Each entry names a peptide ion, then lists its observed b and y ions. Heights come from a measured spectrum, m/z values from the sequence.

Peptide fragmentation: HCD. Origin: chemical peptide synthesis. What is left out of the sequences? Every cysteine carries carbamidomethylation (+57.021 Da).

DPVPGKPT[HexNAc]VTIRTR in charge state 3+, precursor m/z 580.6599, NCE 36
175.1190	2 y1
213.0870	26 b2
312.1554	9 b3
573.8275	24 y8^2
637.8750	3 y9^2
666.3857	10 y10^2
714.9121	100 y11^2
764.4463	5 y12^2
1146.6477	7 y8

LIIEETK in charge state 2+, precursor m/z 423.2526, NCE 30
147.1128	15 y1
227.1754	21 b2
248.1605	29 y2
310.1685	2 y5^2
377.2031	12 y3
506.2457	22 y4
619.3297	100 y5
732.4138	22 y6

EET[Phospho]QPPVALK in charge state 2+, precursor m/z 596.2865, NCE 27
147.1128	10 y1
259.0925	6 b2
260.1969	4 y2
312.7076	1 y6^2
331.2340	12 y3
527.3552	10 y5
624.4079	100 y6
752.4665	4 y7
933.4805	4 y8

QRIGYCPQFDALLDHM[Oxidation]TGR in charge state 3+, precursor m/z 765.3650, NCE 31
175.1190	5 y1
232.1404	5 y2
285.1670	11 b2
309.1448	22 y5^2
333.1881	15 y3
366.6583	6 y6^2
389.6869	16 b6^2
423.2003	21 y7^2
438.2133	10 b7^2
455.2725	3 b4
479.7424	14 y8^2
480.2235	18 y4
502.2426	27 b8^2
515.2609	14 y9^2
572.7744	4 y10^2
575.7767	12 b9^2
617.2824	37 y5
618.3358	29 b5
633.2902	27 b10^2
646.3086	15 y11^2
668.8088	34 b11^2
725.3508	9 b12^2
732.3093	48 y6
758.8643	11 y13^2
778.3665	100 b6
845.3934	46 y7
958.4775	16 y8
1003.4778	35 b8
1029.5146	22 y9
1144.5415	27 y10
1150.5463	4 b9
1265.5731	21 b10
1291.6100	12 y11
1336.6102	11 b11
1449.6943	4 b12

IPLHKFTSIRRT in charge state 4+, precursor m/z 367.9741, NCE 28
211.1441	5 b2
367.2194	2 y6^2
382.5561	39 y9^3
419.2527	8 b7^2
420.2508	15 y10^3
440.7536	14 y7^2
452.6017	100 y11^3
504.8011	26 y8^2
573.3306	44 y9^2
629.8726	12 y10^2

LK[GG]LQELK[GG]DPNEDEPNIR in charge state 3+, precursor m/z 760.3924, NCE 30
175.1190	12 y1
288.2030	3 y2
356.2292	32 b2
402.2459	3 y3
469.3133	19 b3
499.2987	66 y4
541.3218	3 b7^2
542.2569	62 y9^2
597.3719	6 b4
598.8353	6 b8^2
599.7704	4 y10^2
628.3413	41 y5
720.8393	12 y11^2
726.4145	19 b5
743.3682	48 y6
777.3813	4 y12^2
839.4985	19 b6
841.9026	5 y13^2
872.4108	38 y7
905.9319	9 y14^2
962.4739	15 y15^2
986.4537	25 y8
1081.6365	6 b7
1083.5065	100 y9
1196.6633	16 b8
1198.5334	37 y10
1440.6714	4 y11

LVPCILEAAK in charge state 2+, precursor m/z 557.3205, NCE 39
147.1128	54 y1
213.1598	28 b2
218.1499	27 y2
289.1870	39 y3
418.2296	32 y4
451.2442	82 y8^2
531.3137	60 y5
644.3978	69 y6
804.4284	100 y7
901.4811	69 y8

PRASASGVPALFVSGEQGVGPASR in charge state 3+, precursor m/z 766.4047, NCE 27
175.1190	6 y1
262.1510	11 y2
333.1881	1 y3
363.6983	5 b8^2
386.2090	3 y8^2
412.2303	14 b4
430.2408	27 y4
447.7432	37 b10^2
479.2411	1 y10^2
483.2674	2 b5
487.2623	99 y5
504.2853	53 b11^2
522.7571	5 y11^2
570.2994	2 b6
572.2913	5 y12^2
577.8195	54 b12^2
586.3307	17 y6
627.3209	5 b7
627.3537	9 b13^2
643.3522	61 y7
645.8255	3 y13^2
670.8697	9 b14^2
726.3893	79 b8
763.9017	7 b16^2
771.4108	29 y8
786.4125	10 y16^2
827.9310	6 b17^2
856.4418	13 b18^2
894.4792	30 b10
900.4534	15 y9
905.9760	4 b19^2
934.4867	3 b20^2
957.4749	57 y10
1007.5632	43 b11
1044.5068	100 y11
1143.5753	30 y12
1154.6317	27 b12
1253.7001	12 b13
1290.6437	18 y13
1340.7321	3 b14
1397.7535	2 b15
1403.7278	3 y14
1474.7649	1 y15
1526.7961	3 b16
1571.8176	2 y16

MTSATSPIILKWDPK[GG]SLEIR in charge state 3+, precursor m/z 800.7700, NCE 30
175.1190	9 y1
233.0954	43 b2
288.2030	14 y2
320.1275	8 b3
391.1646	5 b4
417.2456	3 y3
478.7798	31 y7^2
492.2122	4 b5
530.3297	3 y4
536.2933	5 y8^2
617.3617	9 y5
629.3329	3 y9^2
693.3804	14 y10^2
749.9225	18 y11^2
771.4053	3 b14^2
806.4645	16 y12^2
863.0065	4 y13^2
911.5329	88 y14^2
955.0489	63 y15^2
956.5524	88 y7
1005.5728	53 y16^2
1041.0913	28 y17^2
1071.5793	26 y8
1084.6073	100 y18^2
1135.1312	31 y19^2
1257.6586	41 y9
1385.7535	20 y10
1498.8376	9 y11
1611.9218	4 y12